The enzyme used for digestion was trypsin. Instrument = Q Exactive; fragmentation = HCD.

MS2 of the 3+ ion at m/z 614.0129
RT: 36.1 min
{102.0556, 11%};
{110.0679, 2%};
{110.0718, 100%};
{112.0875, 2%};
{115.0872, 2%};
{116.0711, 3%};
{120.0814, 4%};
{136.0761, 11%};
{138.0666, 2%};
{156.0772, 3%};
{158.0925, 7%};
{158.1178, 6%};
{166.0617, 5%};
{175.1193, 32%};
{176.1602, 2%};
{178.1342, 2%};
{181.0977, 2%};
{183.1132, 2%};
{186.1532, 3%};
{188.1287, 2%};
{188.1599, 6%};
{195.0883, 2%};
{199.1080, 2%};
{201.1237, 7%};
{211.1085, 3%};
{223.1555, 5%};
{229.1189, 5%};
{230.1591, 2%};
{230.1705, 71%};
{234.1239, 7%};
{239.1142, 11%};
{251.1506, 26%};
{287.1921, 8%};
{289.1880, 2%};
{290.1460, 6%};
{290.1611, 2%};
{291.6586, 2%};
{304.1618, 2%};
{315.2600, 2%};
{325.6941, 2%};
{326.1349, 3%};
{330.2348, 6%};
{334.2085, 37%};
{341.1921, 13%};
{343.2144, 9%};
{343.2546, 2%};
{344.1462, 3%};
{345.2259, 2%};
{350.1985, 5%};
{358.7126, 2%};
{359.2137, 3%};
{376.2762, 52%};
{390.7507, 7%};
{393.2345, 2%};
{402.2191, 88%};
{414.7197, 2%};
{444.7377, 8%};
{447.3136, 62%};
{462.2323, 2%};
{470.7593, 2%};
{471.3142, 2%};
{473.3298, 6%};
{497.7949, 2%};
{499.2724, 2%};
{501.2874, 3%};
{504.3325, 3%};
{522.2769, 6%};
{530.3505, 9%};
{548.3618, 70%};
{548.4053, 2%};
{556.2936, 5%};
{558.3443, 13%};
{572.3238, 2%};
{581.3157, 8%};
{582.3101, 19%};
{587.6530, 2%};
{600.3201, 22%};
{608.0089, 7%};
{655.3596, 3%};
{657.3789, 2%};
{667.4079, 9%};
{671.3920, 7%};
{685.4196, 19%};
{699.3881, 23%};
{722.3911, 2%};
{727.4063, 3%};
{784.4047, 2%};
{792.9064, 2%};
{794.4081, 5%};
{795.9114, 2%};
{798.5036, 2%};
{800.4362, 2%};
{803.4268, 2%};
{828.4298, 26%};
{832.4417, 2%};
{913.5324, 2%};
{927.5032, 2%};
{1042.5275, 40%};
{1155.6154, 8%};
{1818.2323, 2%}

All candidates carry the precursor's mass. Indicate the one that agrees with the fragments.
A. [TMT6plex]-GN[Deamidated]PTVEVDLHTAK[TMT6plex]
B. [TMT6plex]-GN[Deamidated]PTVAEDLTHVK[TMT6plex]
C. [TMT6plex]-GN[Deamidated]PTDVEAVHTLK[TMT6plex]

[TMT6plex]-GN[Deamidated]PTVEVDLHTAK[TMT6plex], choice A. b and y ions matched in the spectrum: 16 for A, 7 for B and 6 for C.

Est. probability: 99%
Explained peaks:
110.07: H immonium
402.22: b2
230.17: cleaved tag
548.36: y3
447.31: y2
376.28: y1
1042.53: b8
334.21: y4-H2O++
251.15: int. LH
828.43: b6
699.39: b5
600.32: b4
582.31: b4-H2O
685.42: y4
102.06: E immonium
239.11: int. HT
667.41: y4-H2O
343.21: y4++
530.35: y3-H2O
1155.62: b9
287.19: b1
608.01: p-H2O+++
671.39: a5
390.75: y5-H2O++
201.12: int. TV
229.12: int. VE
223.16: int. LH-CO
326.13: int. EVD-H2O
344.15: int. EVD
211.11: int. VE-H2O
798.50: y5
181.10: int. PT-H2O
927.50: b7
913.53: y6
183.11: int. TV-H2O
572.32: a4
199.11: int. PT
499.27: b3
497.79: y7-H2O++
800.44: a6